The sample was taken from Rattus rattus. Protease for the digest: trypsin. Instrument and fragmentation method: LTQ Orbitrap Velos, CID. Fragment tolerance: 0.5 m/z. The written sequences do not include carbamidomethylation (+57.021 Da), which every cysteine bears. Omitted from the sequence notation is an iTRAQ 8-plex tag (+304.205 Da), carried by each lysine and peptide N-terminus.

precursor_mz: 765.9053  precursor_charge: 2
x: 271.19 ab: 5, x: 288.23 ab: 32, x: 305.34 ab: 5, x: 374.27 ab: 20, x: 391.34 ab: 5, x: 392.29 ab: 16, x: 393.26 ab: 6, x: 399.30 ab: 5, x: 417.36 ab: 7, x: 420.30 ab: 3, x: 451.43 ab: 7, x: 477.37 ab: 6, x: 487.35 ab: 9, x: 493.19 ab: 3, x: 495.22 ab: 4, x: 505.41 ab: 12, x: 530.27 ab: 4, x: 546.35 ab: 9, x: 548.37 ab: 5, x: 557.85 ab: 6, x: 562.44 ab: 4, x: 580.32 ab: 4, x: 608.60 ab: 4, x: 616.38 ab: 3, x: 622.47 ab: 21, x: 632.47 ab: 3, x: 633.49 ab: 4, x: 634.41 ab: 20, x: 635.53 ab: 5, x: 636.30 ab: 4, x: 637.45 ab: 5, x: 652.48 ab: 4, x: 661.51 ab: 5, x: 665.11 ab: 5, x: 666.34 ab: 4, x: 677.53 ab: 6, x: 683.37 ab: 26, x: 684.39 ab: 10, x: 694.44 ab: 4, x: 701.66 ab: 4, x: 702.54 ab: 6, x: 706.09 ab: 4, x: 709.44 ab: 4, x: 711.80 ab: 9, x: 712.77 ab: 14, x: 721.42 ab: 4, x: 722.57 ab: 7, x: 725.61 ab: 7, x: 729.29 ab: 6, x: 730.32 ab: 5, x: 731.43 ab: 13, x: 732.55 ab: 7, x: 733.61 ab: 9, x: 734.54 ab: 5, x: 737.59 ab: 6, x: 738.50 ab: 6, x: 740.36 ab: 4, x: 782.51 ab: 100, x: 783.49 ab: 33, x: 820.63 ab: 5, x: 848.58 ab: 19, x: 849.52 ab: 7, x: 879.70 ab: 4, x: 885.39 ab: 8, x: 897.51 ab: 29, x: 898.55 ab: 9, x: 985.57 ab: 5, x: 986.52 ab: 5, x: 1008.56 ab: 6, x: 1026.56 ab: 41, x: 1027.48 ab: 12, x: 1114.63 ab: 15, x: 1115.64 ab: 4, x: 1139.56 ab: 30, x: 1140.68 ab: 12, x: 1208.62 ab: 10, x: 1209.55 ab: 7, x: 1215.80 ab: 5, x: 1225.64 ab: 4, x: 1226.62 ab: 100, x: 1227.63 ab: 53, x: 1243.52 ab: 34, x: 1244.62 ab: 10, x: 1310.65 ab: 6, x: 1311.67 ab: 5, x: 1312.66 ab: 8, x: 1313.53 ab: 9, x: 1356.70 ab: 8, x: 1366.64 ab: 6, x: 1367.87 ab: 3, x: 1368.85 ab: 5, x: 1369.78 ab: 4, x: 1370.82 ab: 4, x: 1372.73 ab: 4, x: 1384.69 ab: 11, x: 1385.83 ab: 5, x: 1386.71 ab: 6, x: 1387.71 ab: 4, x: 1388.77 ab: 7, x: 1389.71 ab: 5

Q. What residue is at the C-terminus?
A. R (arginine).

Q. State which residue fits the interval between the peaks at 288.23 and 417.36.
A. The two peaks differ by 129.13; this matches glutamate (E), residue mass 129.04.

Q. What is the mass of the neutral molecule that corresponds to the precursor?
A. 1529.796 Da, found by subtracting 1.00728 from the m/z and multiplying the difference by 2.

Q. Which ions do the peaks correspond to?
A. 288.23 [y2 +IR], 417.36 [y3 +E], 546.35 [y4 +E], 683.37 [y5 +H], 782.51 [y6 +V], 897.51 [y7 +D], 1026.56 [y8 +E], 1139.56 [y9 +I], 392.29 [b1 +S], 505.41 [b2 +I], 634.41 [b3 +E], 848.58 [b5 +DV], 985.57 [b6 +H], 1114.63 [b7 +E], 1243.52 [b8 +E], 622.47 [b8²⁺], 1356.70 [b9 +I], 271.19 [y2-NH3], 399.30 [y3-H2O], 1008.56 [y8-H2O], 487.35 [b2-H2O], 616.38 [b3-H2O], 731.43 [b4-H2O], 1225.64 [b8-H2O], 477.37 [a2], 721.42 [a4], 635.53 [b3 isotope], 684.39 [y5 isotope], 732.55 [b4-H2O isotope], 783.49 [y6 isotope], 849.52 [b5 isotope], 898.55 [y7 isotope], 1027.48 [y8 isotope], 1115.64 [b7 isotope], 1140.68 [y9 isotope], 1244.62 [b8 isotope]

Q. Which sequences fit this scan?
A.
1) SIEDVHEEIR - 99%

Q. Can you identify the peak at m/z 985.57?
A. That's b6 at m/z 985.57, in other words the first 6 residues (SIEDVH), charge 1+.

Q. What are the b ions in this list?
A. b1, b2, b3, b5, b6, b7, b8 and b9.

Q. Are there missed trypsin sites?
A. None were missed.